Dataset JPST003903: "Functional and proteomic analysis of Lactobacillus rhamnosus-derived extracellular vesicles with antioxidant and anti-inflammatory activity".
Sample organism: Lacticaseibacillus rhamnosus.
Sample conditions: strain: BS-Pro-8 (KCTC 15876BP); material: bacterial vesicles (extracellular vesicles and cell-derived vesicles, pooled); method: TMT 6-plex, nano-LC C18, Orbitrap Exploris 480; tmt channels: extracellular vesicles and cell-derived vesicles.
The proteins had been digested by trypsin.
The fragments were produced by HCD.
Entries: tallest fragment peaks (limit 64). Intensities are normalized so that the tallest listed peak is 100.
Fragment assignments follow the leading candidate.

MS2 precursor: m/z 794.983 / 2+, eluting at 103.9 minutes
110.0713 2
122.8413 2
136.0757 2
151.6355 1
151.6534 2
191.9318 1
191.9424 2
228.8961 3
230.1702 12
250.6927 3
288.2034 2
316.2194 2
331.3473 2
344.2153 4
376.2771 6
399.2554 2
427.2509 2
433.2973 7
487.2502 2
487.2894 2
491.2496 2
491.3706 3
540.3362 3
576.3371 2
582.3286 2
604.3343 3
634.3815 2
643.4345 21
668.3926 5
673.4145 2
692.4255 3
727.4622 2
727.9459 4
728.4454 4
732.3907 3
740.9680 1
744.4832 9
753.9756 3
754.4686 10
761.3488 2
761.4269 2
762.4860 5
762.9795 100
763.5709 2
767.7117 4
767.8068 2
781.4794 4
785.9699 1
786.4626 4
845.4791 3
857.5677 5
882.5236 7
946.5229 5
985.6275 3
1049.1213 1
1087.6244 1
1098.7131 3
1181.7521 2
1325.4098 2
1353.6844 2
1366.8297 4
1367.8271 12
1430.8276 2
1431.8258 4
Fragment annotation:
230.1702,tag ion
316.2194,a1
344.2153,b1
376.2771,y1
427.2509,b2-CH4SO
433.2973,y2
491.2496,b2
540.3362,b3-CH4SO
576.3371,a3
604.3343,b3
643.4345,y4
668.3926,b4-CH4SO
727.4622,y5-NH3
732.3907,b4
744.4832,y5
762.9795,parent-CH4SO(2+)
781.4794,b5-CH4SO
785.9699,parent-H2O(2+)
786.4626,parent-NH3(2+)
845.4791,b5
857.5677,y6
882.5236,b6-CH4SO
946.5229,b6
985.6275,y7
1098.7131,y8
1181.7521,y9-CH4SO
Match: (tmt)-NM(ox)LQLTPLGK(tmt)
Chance of being right: 99%
Modified residues: a TMT 6/10/11-plex tag on the N-terminus, oxidation on M2 and a TMT 6/10/11-plex tag on K10; Share of listed intensity explained: 68%; Backbone bonds with an ion: 8 of 9; Protein match: MarR family transcriptional regulator (BWR10_03455, A0A0E3D1S0); Location: 92-101; Precursor neutral mass: 1587.951 Da; Stretches of unproven order: P7-L8